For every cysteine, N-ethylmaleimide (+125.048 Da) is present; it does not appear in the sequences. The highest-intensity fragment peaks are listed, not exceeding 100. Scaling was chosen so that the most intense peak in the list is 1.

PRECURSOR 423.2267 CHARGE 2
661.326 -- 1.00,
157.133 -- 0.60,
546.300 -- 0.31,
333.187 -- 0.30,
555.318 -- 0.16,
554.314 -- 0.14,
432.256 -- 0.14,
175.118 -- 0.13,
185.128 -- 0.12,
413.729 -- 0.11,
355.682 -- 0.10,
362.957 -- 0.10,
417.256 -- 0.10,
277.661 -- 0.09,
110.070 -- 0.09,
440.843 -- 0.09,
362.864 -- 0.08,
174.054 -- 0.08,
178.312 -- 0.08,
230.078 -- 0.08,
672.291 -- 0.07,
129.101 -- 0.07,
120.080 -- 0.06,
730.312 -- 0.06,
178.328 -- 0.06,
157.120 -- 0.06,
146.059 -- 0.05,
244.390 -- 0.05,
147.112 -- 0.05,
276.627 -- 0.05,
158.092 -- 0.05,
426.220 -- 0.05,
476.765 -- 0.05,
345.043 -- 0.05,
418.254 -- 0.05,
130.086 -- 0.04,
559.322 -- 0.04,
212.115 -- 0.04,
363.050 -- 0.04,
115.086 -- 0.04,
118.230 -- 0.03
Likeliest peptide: ALDNVSAR, 99%
PTMs: none | Formula: C34H60N12O13 | Monoisotopic mass: 844.4403 Da | Precursor error: -1.7 ppm | Share of listed intensity explained: 55% | Bond coverage: 5 of 7 | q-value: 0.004 | Precursor neutral mass: 844.439 Da | Termini: one end was not made by the enzyme | Order not shown by the fragments: A1-L2, S6-A7
Explained peaks: 157.133 a2, 158.092 y1-NH3, 175.118 y1, 185.128 b2, 230.078 int DN, 333.187 y3, 432.256 y4, 546.300 y5, 661.326 y6

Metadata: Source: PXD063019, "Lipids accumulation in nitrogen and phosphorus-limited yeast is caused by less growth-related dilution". Species listed for the study: Yarrowia lipolytica and Rhodotorula toruloides. Conditions of this sample: strain: IFO0880; material: cells; method: label-free data-dependent acquisition, Orbitrap Fusion Lumos. Digestion was done with trypsin. Fragmentation by HCD.